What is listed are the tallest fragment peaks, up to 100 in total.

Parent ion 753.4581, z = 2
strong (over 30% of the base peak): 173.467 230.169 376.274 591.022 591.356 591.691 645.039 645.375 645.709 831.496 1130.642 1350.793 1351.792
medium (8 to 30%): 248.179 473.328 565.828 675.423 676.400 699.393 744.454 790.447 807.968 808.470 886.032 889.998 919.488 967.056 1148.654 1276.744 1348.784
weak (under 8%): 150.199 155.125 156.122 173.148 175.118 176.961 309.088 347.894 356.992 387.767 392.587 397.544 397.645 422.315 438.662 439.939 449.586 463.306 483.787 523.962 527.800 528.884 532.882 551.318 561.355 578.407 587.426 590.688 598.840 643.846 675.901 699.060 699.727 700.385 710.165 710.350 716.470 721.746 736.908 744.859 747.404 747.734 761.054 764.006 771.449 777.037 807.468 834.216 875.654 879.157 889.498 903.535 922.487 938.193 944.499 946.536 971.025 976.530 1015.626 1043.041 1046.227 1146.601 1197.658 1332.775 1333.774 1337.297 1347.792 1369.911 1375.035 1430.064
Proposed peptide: [+229.1629]-K[+229.1629]EDALDK[+229.1629] - fairly confident, 90%
Mass error: -3.5 ppm | Bond coverage: 5 of 6 | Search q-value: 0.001 | Protein match: Uncharacterized protein (CTHT_0035080, G0S6P1) | Residues: 56-62 | Taxon: Chaetomium thermophilum | Observed mass: 1504.902 Da | Order not fixed by the main ion series: A4-L5
What each peak is:
- cleaved tag, 230.169
- y1, 376.274
- b6(2+), 565.828
- b1, 587.426
- y4, 675.423
- b2, 716.470
- precursor-H2O(2+), 744.454
- y5, 790.447
- b3, 831.496
- y6, 919.488
- b5, 1015.626
- b6, 1130.642

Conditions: The sample was prepared from Thermochaetoides thermophila. Proteins were proteolysed with trypsin. Instrument: Q Exactive Plus; fragmentation: HCD.